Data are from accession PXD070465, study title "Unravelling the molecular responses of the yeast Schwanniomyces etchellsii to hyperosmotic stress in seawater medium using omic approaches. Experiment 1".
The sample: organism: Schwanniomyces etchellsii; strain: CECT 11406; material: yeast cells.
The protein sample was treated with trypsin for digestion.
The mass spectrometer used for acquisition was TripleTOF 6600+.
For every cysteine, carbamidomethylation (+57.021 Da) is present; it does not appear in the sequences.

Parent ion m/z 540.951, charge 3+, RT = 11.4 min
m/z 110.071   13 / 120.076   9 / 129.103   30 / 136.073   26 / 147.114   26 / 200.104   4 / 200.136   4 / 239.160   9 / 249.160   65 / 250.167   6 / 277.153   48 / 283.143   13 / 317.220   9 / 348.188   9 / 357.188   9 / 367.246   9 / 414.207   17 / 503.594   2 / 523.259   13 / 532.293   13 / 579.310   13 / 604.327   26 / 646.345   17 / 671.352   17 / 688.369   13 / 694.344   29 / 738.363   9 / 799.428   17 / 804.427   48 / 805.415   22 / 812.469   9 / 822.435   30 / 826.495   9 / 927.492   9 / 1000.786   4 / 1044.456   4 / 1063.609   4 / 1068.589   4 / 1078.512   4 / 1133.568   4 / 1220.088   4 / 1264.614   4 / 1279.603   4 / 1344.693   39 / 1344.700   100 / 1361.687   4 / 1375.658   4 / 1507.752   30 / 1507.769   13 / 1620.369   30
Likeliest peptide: IYHGSLQKDDFVAK
Assignment confidence: 0.99
Runners-up: none close
Monoisotopic mass: 1619.8308 Da; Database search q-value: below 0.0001; Precursor neutral mass: 1619.831 Da; Residues whose order the peaks leave open: G4-S5, D10-F11, V12-A13
Assignments:
110.071	immonium H
129.103	y1-H2O
136.073	immonium Y
147.114	y1
249.160	a2
277.153	b2
317.220	y3
414.207	b3
532.293	y9++
579.310	y5
604.327	y11++
671.352	b6
694.344	y6
804.427	y7-H2O
805.415	y7-NH3
822.435	y7
927.492	b8
1133.568	y10-NH3
1344.693	y12
1507.752	y13